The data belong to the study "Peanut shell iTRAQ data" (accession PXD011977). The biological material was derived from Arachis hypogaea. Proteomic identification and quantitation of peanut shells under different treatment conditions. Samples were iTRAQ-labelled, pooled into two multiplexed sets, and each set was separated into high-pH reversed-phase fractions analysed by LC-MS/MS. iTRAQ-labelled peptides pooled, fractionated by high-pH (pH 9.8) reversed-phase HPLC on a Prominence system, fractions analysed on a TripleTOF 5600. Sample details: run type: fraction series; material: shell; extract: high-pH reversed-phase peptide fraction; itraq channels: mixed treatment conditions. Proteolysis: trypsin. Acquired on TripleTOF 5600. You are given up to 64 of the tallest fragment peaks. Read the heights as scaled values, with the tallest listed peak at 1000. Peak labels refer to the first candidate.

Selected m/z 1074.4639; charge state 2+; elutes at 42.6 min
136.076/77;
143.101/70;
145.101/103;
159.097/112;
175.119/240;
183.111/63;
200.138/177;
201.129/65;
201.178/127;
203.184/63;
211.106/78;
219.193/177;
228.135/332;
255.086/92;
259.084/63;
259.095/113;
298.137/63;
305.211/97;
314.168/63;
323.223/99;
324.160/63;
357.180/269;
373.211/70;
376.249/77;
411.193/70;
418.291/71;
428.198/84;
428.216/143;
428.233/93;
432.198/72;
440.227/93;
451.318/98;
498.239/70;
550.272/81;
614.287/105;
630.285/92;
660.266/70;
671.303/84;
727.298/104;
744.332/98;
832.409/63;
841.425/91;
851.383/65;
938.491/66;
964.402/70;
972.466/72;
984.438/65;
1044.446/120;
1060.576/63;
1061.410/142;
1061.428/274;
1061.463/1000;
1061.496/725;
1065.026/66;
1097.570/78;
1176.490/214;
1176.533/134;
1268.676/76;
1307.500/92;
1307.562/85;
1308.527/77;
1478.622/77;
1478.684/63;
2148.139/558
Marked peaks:
175.119  y1
630.285  y4
744.332  y5
964.402  y7
1061.463  y8
1176.490  y9
1307.562  y10
228.135  b2
357.180  b3
428.216  b4
614.287  b5
671.303  b6
841.425  b8
972.466  b9
727.298  y5-NH3
1044.446  y8-NH3
211.106  b2-NH3
411.193  b4-NH3
200.138  a2
136.076  Y immonium
Interpretation: NLEAWGGLMDPGYNYYER
Reliability: 99%
Modified residues: none
Formula: C97H134N24O30S
Mass error: -13.3 ppm
Precursor neutral mass: 2146.913 Da
Residues the ladder does not order: N1-L2, G7-L8, G12-Y13, Y15-E17